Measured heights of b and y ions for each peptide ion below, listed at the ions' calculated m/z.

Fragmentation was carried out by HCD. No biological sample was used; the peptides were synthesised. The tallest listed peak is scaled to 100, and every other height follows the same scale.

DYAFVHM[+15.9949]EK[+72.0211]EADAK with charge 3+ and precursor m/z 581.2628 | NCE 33
147.113 41 y1
218.150 100 y2
279.098 84 b2
333.177 18 y3
350.135 21 b3
404.214 22 y4
497.203 2 b4
533.257 17 y5
573.758 85 y9 2+
623.293 28 y10 2+
696.827 32 y11 2+
732.345 63 y12 2+
733.373 26 y6
862.415 30 y7
1009.451 35 y8
1146.510 20 y9
1245.578 4 y10

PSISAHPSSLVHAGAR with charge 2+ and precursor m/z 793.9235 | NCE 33
175.119 32 y1
185.092 36 b2
246.156 6 y2
298.176 13 b3
385.208 4 b4
456.245 5 b5
593.304 100 b6
610.342 62 y6
977.505 79 b10

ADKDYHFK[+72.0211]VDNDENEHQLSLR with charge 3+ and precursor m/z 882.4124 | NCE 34
175.119 64 y1
288.203 16 y2
375.235 55 y3
377.222 40 y6 2+
430.193 41 b4
488.319 62 y4
498.765 14 y8 2+
539.254 14 b8 2+
563.286 15 y9 2+
593.257 18 b5
616.378 100 y5
620.799 8 y10 2+
646.301 6 b10 2+
677.821 11 y11 2+
703.323 6 b11 2+
730.315 50 b6
735.334 20 y12 2+
753.437 86 y6
760.836 9 b12 2+
784.869 7 y13 2+
877.384 43 b7
884.927 7 y14 2+
958.461 25 y15 2+
996.522 57 y8
1026.990 26 y16 2+
1077.500 32 b8
1108.522 12 y17 2+
1125.565 33 y9
1176.568 25 b9
1240.592 22 y10
1291.595 11 b10
1354.635 18 y11
1469.661 40 y12
1520.665 8 b12
1568.730 24 y13
1768.846 12 y14

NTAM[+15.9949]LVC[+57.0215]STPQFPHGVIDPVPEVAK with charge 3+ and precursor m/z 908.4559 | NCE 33
147.113 16 y1
216.098 47 b2
218.150 21 y2
287.135 25 b3
317.218 15 y3
434.170 39 b4
543.314 100 y5
547.254 18 b5
630.851 6 y12 2+
646.323 7 b6
679.377 3 y13 2+
739.435 70 y7
752.912 6 y14 2+
854.462 9 y8
865.467 58 y16 2+
915.991 8 y17 2+
959.507 10 y18 2+
967.546 11 y9
1066.614 4 y10
1123.636 16 y11
1260.695 11 y12
1357.747 46 y13
1504.816 6 y14
1729.927 10 y16
1756.815 3 b16

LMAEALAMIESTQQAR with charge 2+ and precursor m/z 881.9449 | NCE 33
175.119 27 y1
245.132 28 b2
246.156 8 y2
316.169 22 b3
374.215 5 y3
445.212 15 b4
502.273 7 y4
516.249 17 b5
603.321 11 y5
629.333 8 b6
690.353 35 y6
700.370 9 b7
819.396 60 y7
932.480 63 y8
1063.520 75 y9
1134.557 100 y10
1247.641 47 y11
1318.678 24 y12
1447.721 11 y13
1518.758 20 y14

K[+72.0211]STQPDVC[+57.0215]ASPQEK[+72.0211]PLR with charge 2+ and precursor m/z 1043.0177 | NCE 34
175.119 30 y1
288.203 6 y2
385.256 67 y3
585.372 100 y4
1026.558 10 y8

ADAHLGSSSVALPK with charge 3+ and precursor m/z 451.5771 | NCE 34
147.113 24 y1
187.071 3 b2
244.166 100 y2
357.250 11 y3
395.167 16 b4
428.287 28 y4
508.251 15 b5
565.273 6 b6
614.387 12 y6
652.305 6 b7
739.337 3 b8
826.369 5 b9
925.437 3 b10
958.557 3 y10

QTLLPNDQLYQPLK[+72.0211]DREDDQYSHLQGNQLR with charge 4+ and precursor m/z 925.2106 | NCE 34
175.119 23 y1
230.114 60 b2
288.203 13 y2
343.198 42 b3
456.282 14 b4
483.267 8 y8 2+
526.783 4 y9 2+
568.264 19 y14 3+
587.326 16 y5
672.344 5 y11 2+
715.385 27 y6
729.858 8 y12 2+
747.378 3 b18 3+
787.371 11 y13 2+
795.391 13 y19 3+
828.469 29 y7
892.432 10 y21 3+
929.943 19 y15 2+
965.528 14 y8
987.457 6 y16 2+
1052.560 10 y9
1081.520 29 y26 3+
1087.515 5 y17 2+
1119.215 5 y27 3+
1192.583 100 y19 2+
1215.623 7 y10
1256.612 23 y20 2+
1338.144 59 y21 2+
1343.682 22 y11
1394.686 30 y22 2+
1458.708 19 y12
1458.715 19 y23 2+
1516.229 6 y24 2+
1573.735 13 y13

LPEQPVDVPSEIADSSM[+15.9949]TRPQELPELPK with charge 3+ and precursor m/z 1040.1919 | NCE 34
147.113 50 y1
244.166 100 y2
340.187 43 b3
357.250 21 y3
468.245 30 b4
583.345 40 y5
1121.057 32 y20 2+
1326.165 33 y24 2+

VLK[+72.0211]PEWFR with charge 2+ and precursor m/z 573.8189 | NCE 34
175.119 10 y1
213.160 7 b2
322.187 2 y2
367.685 4 y5 2+
413.276 11 b3
467.743 8 y6 2+
508.267 9 y3
637.309 5 y4
734.362 100 y5
934.478 27 y6
1047.562 3 y7

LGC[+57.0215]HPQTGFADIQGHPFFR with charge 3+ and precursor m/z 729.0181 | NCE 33
171.113 4 b2
175.119 14 y1
283.658 5 y4 2+
322.187 6 y2
331.143 8 b3
352.187 5 y5 2+
444.727 4 y7 2+
468.202 17 b4
469.256 5 y3
499.729 4 b9 2+
501.269 8 y8 2+
566.309 100 y4
592.761 13 b11 2+
693.314 4 b6
703.367 18 y5
760.389 59 y6
851.383 10 b8
859.426 14 y15 2+
888.448 46 y7
998.451 9 b9
1001.532 11 y8
1069.488 5 b10
1116.558 13 y9
1184.515 45 b11
1187.596 4 y10
1297.599 8 b12
1334.664 4 y11
1391.686 4 y12
1425.658 5 b13
1482.679 12 b14
1492.733 10 y13

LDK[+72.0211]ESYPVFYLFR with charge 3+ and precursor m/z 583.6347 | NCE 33
175.119 12 y1
229.118 2 b2
299.671 1 y4 2+
322.187 10 y2
373.205 1 y5 2+
429.234 10 b3
435.271 19 y3
453.216 1 b7 2+
471.266 5 y7 2+
558.277 7 b4
598.335 37 y4
645.309 9 b5
745.403 100 y5
808.372 18 b6
844.472 22 y6
905.425 1 b7
941.524 22 y7
1004.494 1 b8
1191.620 1 y9